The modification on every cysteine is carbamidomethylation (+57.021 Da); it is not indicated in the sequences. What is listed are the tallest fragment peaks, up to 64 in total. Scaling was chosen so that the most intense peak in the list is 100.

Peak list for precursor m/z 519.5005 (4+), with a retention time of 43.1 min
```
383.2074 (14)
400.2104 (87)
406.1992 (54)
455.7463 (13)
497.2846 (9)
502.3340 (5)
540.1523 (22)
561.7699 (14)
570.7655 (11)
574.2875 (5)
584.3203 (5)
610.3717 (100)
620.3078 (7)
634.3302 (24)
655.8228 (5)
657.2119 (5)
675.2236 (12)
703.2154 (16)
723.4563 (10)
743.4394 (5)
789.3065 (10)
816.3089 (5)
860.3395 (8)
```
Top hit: IYELMDAVDDYIPIPQR with an aluminium ion in place of three protons (+23.958 Da) (unlocalised)
Probability: 40%
Measured neutral mass: 2073.973 Da
Explained peaks: y5+ at 610.3717 | y6+ +I at 723.4563 | y9++ +D[Cation:Al]DY at 570.7655 | y10++ +V at 620.3078 | y11++ +A at 655.8228 | b3+ +IYE at 406.1992 | y3-NH3+ at 383.2074 | y9-H2O++ at 561.7699

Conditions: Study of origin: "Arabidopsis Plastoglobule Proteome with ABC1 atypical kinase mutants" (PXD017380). Source organism: Arabidopsis thaliana. Sample conditions: strain: Col-0; time: 2.5 weeks growth; medium: soil, 16 hour photoperiod. The sample was digested using trypsin. Mass spectrometer used: Q Exactive.